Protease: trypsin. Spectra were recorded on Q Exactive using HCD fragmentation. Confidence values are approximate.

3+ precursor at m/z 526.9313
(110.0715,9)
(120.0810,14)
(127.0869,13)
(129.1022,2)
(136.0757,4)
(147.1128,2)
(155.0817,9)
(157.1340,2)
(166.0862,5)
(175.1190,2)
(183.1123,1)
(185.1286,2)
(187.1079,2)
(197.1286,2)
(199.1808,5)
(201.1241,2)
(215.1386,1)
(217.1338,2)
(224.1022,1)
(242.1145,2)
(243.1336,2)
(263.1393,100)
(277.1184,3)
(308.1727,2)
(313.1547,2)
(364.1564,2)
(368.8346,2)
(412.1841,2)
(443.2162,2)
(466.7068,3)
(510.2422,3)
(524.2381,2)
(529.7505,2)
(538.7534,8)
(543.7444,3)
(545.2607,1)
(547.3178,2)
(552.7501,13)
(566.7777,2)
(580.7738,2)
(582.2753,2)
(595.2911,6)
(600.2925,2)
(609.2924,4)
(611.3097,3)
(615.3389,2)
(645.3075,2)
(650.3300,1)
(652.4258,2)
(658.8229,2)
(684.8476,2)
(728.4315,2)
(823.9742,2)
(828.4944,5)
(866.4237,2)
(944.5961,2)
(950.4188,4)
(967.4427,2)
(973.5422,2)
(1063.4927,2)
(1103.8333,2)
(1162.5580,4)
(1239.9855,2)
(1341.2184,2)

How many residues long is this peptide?
It contains 15 residues.

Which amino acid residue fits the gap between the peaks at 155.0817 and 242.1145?
A gap of 87.0328 fits serine (S), residue mass 87.0320.

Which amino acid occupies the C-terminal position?
F, phenylalanine.

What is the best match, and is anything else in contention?
#1 GPSSEAMHLGHLVPF [0.99]

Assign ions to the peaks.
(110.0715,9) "Imm-H"
(120.0810,14) "Imm-F"
(127.0869,13) "a2"
(129.1022,2) "?"
(136.0757,4) "?"
(147.1128,2) "?"
(155.0817,9) "b2"
(157.1340,2) "?"
(166.0862,5) "y1"
(175.1190,2) "?"
(183.1123,1) "?"
(185.1286,2) "?"
(187.1079,2) "?"
(197.1286,2) "int. VP"
(199.1808,5) "?"
(201.1241,2) "?"
(215.1386,1) "?"
(217.1338,2) "?"
(224.1022,1) "b3-H2O"
(242.1145,2) "b3"
(243.1336,2) "?"
(263.1393,100) "y2"
(277.1184,3) "?"
(308.1727,2) "int. HLG"
(313.1547,2) "?"
(364.1564,2) "?"
(368.8346,2) "?"
(412.1841,2) "?"
(443.2162,2) "?"
(466.7068,3) "?"
(510.2422,3) "?"
(524.2381,2) "?"
(529.7505,2) "?"
(538.7534,8) "?"
(543.7444,3) "b11-H2O 2+"
(545.2607,1) "?"
(547.3178,2) "?"
(552.7501,13) "b11 2+"
(566.7777,2) "?"
(580.7738,2) "?"
(582.2753,2) "?"
(595.2911,6) "?"
(600.2925,2) "b12-H2O 2+"
(609.2924,4) "b12 2+"
(611.3097,3) "?"
(615.3389,2) "?"
(645.3075,2) "?"
(650.3300,1) "?"
(652.4258,2) "?"
(658.8229,2) "b13 2+"
(684.8476,2) "?"
(728.4315,2) "?"
(823.9742,2) "?"
(828.4944,5) "?"
(866.4237,2) "?"
(944.5961,2) "?"
(950.4188,4) "?"
(967.4427,2) "?"
(973.5422,2) "?"
(1063.4927,2) "?"
(1103.8333,2) "?"
(1162.5580,4) "?"
(1239.9855,2) "?"
(1341.2184,2) "?"

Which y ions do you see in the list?
y1 and y2.

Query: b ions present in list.
b2, b3, b11, b12 and b13.